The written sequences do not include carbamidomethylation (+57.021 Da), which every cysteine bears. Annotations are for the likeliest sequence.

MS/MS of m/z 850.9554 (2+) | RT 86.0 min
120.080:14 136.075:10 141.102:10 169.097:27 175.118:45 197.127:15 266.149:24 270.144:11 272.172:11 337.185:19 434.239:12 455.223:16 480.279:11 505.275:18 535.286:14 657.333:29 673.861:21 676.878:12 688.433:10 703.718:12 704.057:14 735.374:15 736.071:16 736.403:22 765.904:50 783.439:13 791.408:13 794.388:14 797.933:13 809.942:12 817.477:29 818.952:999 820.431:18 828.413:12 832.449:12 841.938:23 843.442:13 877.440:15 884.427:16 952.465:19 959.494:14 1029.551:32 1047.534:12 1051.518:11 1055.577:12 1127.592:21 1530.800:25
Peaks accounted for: y1+ +R 175.118, y6+ 688.433, y7+ +E 817.477, y9+ +PD 1029.551, b7+ 884.427, b7-CH4SO+ 820.431, p-CH4SO++ 818.952, p-H2O++ 841.938
Peptide: [Acetyl]-M[Oxidation]VNIRPDEISSIIR (prob. 0.90)
Modified residues: acetylation on the N-terminus and oxidation on M1
Elemental formula: C72H125N21O24S
Calculated mass: 1699.8927 Da
From protein: ATP synthase subunit alpha, chloroplastic (atpA, P06283)
Taxon: Marchantia polymorpha
Measured neutral mass: 1699.896 Da
Order taken from the database: M1-R5, P6-D7, I9-I13

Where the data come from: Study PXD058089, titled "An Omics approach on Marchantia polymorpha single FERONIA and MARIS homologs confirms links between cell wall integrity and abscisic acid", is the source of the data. Sampled organism(s): Marchantia polymorpha. The peptides result from digestion with trypsin. Instrument = Q Exactive Plus; fragmentation = HCD.